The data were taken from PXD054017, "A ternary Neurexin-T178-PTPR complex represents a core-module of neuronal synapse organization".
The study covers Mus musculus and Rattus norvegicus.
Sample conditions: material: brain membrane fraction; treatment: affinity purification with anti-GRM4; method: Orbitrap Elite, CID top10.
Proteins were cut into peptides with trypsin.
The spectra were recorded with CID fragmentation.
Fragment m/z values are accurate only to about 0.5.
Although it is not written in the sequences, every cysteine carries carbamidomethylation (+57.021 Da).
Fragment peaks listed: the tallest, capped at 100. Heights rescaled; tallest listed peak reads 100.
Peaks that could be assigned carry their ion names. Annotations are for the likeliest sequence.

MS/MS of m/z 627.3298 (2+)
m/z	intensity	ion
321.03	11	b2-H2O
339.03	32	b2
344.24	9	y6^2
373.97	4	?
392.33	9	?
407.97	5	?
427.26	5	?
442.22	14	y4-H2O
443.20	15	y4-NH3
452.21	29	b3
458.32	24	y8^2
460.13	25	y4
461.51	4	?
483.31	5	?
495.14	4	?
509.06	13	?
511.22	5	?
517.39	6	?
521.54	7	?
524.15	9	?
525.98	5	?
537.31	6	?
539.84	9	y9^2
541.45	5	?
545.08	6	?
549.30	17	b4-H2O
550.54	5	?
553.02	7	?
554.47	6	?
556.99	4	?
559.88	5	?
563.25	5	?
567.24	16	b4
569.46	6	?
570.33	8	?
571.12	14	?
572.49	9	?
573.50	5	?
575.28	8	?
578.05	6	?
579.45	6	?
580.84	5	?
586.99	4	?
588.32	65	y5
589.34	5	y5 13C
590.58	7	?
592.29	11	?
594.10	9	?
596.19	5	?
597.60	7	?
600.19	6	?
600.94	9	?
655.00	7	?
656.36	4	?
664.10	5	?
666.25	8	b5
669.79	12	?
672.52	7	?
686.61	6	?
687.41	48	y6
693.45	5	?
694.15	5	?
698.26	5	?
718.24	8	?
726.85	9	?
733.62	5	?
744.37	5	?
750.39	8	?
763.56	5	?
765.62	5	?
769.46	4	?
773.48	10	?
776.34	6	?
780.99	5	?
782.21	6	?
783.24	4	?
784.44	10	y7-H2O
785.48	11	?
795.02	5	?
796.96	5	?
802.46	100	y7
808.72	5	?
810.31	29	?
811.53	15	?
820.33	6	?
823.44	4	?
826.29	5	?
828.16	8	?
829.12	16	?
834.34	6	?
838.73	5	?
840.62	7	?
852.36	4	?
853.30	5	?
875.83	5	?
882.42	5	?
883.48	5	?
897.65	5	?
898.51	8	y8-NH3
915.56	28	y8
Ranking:
  [Formyl]-FYLDVKQNAK, probability 80%
Observed mass: 1252.645 Da